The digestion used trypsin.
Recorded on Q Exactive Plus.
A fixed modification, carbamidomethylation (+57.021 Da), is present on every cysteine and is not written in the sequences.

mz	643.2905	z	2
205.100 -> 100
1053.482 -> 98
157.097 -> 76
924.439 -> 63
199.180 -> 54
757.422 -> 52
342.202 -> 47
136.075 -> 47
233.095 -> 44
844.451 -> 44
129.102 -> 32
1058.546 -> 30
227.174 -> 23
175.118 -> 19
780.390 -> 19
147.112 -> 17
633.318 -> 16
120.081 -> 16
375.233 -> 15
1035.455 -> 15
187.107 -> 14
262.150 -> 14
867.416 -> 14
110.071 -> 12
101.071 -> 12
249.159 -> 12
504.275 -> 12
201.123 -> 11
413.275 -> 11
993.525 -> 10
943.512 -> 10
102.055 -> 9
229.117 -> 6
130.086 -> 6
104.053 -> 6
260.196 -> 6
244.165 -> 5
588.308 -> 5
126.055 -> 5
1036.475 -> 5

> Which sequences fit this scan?
TMEGSFEEISR
Conf.: confident

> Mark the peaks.
- y1, 175.118
- y2, 262.150
- y3, 375.233
- y4, 504.275
- y5, 633.318
- y6, 780.390
- y7, 867.416
- y8, 924.439
- y9, 1053.482
- b2, 233.095
- a2, 205.100
- int. IS, 201.123
- immonium E, 102.055
- immonium M, 104.053
- immonium F, 120.081

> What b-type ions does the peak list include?
b2.

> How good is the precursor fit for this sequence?
Calculation gives m/z 643.2901, hence an error of +0.6 ppm.